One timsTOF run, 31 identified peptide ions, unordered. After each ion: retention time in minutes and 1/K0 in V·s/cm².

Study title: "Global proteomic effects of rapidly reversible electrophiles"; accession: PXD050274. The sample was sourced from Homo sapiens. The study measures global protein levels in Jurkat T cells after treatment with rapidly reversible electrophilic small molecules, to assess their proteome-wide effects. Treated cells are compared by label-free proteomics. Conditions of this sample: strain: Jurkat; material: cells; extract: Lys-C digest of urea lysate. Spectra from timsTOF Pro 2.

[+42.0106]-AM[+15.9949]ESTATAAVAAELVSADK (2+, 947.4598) RT 42.8 min; 1/K0 = 1.223
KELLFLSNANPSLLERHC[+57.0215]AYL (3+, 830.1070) RT 39.1 min; 1/K0 = 0.965
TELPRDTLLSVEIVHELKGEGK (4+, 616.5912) RT 37.1 min; 1/K0 = 0.839
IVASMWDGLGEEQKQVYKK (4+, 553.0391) RT 31.3 min; 1/K0 = 0.820
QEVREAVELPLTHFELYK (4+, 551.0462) RT 38.0 min; 1/K0 = 0.867
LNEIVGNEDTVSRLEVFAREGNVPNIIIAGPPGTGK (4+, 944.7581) RT 43.7 min; 1/K0 = 1.099
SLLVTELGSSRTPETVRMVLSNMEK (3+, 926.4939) RT 42.3 min; 1/K0 = 1.122
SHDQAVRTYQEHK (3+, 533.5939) RT 12.2 min; 1/K0 = 0.749
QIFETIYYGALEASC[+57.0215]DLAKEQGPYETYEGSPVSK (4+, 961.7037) RT 49.3 min; 1/K0 = 1.052
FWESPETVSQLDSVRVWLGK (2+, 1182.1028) RT 44.5 min; 1/K0 = 1.265
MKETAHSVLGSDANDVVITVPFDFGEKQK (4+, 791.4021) RT 37.7 min; 1/K0 = 1.008
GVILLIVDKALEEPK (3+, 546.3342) RT 44.7 min; 1/K0 = 0.792
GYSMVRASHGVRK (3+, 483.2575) RT 14.6 min; 1/K0 = 0.736
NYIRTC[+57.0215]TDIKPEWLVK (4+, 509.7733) RT 31.8 min; 1/K0 = 0.820
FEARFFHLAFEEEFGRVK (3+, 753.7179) RT 39.3 min; 1/K0 = 0.978
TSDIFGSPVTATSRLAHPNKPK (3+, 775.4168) RT 27.4 min; 1/K0 = 0.999
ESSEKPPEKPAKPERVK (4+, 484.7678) RT 12.6 min; 1/K0 = 0.771
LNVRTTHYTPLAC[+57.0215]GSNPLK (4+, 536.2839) RT 27.0 min; 1/K0 = 0.826
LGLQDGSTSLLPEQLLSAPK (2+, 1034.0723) RT 44.8 min; 1/K0 = 1.190
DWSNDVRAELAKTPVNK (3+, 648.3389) RT 33.7 min; 1/K0 = 0.885
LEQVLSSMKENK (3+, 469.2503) RT 23.4 min; 1/K0 = 0.790
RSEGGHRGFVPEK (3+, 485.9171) RT 13.7 min; 1/K0 = 0.767
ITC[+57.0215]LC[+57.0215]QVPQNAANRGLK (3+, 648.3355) RT 25.9 min; 1/K0 = 0.867
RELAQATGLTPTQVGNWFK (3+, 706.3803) RT 37.9 min; 1/K0 = 0.910
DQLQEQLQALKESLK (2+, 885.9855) RT 39.7 min; 1/K0 = 1.159
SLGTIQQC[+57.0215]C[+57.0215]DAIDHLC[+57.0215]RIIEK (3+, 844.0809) RT 37.4 min; 1/K0 = 0.991
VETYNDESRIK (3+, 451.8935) RT 17.9 min; 1/K0 = 0.739
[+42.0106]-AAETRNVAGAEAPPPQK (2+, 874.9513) RT 21.8 min; 1/K0 = 1.047
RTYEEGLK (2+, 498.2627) RT 16.3 min; 1/K0 = 0.839
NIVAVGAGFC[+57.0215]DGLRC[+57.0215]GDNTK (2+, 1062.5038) RT 31.8 min; 1/K0 = 1.261
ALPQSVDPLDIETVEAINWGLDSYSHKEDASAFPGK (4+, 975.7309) RT 47.9 min; 1/K0 = 1.075